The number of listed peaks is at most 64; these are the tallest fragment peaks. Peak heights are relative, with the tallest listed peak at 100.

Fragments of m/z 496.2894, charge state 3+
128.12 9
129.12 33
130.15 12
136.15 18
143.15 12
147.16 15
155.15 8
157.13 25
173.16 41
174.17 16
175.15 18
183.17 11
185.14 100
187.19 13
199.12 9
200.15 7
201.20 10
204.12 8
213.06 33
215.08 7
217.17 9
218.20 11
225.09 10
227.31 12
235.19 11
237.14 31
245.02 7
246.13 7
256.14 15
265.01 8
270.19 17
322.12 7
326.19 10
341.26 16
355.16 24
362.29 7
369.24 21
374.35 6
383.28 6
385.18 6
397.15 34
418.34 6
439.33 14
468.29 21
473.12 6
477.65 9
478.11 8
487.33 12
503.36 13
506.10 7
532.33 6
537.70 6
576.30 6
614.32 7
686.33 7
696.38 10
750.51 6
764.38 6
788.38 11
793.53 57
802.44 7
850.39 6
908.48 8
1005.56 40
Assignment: LVGVIPDPEVIHAK
Match confidence: 99%
Close rivals: none close
Modifications: none; Formula: C69H115N17O19; Mass error: -6.1 ppm; Intensity explained: 48%; Backbone bonds with an ion: 11 of 13; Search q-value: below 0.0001; Source protein: PPM-type phosphatase domain-containing protein (AB1Y20_015142, A0AB34JXN6); Species: Prymnesium parvum; Residues the ladder does not order: L1-V2, E9-V10
Matched peaks:
129.12,y1-H2O
147.16,y1
185.14,a2
201.20,y2-NH3
213.06,b2
218.20,y2
270.19,b3
341.26,a4
355.16,y3
369.24,b4
397.15,y7++
468.29,y4
503.36,y9++
696.38,y6
793.53,y7
908.48,y8
1005.56,y9

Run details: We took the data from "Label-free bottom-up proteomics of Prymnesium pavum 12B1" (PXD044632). The sample was taken from Prymnesium parvum. Recorded for this sample: strain: 12B1; material: lyophilized cell pellet; extract: tryptic peptides (urea/SDS lysate). Proteolysis: trypsin. MS2 spectra: HCD, acquired on Orbitrap Fusion. Fragment masses are of low resolution, good to about 0.5 m/z.